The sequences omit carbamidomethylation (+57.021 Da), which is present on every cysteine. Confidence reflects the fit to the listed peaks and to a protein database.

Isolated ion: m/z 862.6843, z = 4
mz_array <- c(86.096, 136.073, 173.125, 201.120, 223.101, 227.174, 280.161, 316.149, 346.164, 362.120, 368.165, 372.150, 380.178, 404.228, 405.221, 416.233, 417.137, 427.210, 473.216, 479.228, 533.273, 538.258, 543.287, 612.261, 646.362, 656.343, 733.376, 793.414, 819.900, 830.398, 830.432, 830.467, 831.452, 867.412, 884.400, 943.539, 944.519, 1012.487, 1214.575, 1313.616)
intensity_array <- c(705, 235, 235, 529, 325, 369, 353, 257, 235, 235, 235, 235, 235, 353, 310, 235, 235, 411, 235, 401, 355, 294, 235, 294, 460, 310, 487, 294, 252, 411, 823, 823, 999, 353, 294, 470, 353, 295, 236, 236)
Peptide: LLSYQTSLVSDGETWHVMGISSLLPSLEAWK
Estimated probability: 90%
Mods: none | Formula: C157H243N37O48S | Calculated monoisotopic mass: 3446.7432 Da | Precursor error: -10.2 ppm | Explained intensity: 31% | Bond coverage: 8 of 30 | From protein: D-3-phosphoglycerate dehydrogenase (PHGDH, O43175) | Location: 492-522 | Observed mass: 3446.708 Da | Order taken from the database: S3-S7, L8-L23, A29-K31
Annotated peaks:
ion	m/z
L/I immonium	86.096
Y immonium	136.073
b2	227.174
y3	404.228
y4	533.273
y5	646.362
y6	733.376
b7	793.414
y7	830.432
y8	943.539

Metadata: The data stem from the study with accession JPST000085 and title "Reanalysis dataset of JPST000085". Derived from Homo sapiens. Deep single-shot proteome profiling of a human induced pluripotent stem cell line using a two-meter monolithic silica C18 capillary column without prefractionation. There are no experimental groups; runs appear to be repeated analyses of three samples. Sample conditions: strain: 585A1 induced pluripotent stem cell line; material: cells. Protease: trypsin. What were the spectra measured on? TripleTOF 5600.